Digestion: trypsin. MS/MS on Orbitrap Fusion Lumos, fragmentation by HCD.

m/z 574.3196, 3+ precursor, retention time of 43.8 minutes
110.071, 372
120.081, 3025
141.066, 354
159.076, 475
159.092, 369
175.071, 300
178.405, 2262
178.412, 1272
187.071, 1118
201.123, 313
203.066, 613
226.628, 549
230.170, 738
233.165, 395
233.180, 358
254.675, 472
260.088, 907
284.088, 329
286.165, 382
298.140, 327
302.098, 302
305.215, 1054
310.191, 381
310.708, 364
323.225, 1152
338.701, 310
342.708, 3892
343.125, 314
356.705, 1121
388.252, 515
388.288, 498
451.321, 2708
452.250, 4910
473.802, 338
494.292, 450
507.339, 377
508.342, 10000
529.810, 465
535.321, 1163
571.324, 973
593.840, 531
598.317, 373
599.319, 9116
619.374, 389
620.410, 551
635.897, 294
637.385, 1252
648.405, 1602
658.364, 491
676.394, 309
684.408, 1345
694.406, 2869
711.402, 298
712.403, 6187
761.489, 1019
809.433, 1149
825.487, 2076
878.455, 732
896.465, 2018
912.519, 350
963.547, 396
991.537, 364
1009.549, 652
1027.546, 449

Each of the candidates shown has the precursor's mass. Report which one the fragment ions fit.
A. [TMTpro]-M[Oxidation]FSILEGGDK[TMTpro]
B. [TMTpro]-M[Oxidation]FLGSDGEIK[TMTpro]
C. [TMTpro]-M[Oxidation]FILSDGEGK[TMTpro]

C; [TMTpro]-M[Oxidation]FILSDGEGK[TMTpro]. Totals of matched b and y ions: 5 for A, 5 for B and 14 for C.

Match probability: 99%
Annotation: 120.08 is immonium F; 159.08 is internal-GE-CO; 175.07 is internal-SD-CO; 187.07 is internal-GE; 201.12 is internal-LS; 203.07 is internal-SD; 254.68 is y2++; 260.09 is internal-SDG; 284.09 is internal-DGE-H2O; 302.10 is internal-DGE; 305.22 is cleaved tag; 310.19 is y3-H2O++; 338.70 is y4-H2O++; 451.32 is y1; 452.25 is b1; 508.34 is y2; 535.32 is b2-CH4SO; 571.32 is a2; 599.32 is b2; 619.37 is y3-H2O; 637.39 is y3; 648.41 is b3-CH4SO; 676.39 is y4-H2O; 684.41 is a3; 694.41 is y4; 712.40 is b3; 761.49 is b4-CH4SO; 809.43 is y5; 825.49 is b4; 878.46 is y6-H2O; 896.47 is y6; 912.52 is b5; 963.55 is b6-CH4SO; 991.54 is y7-H2O; 1009.55 is y7; 1027.55 is b6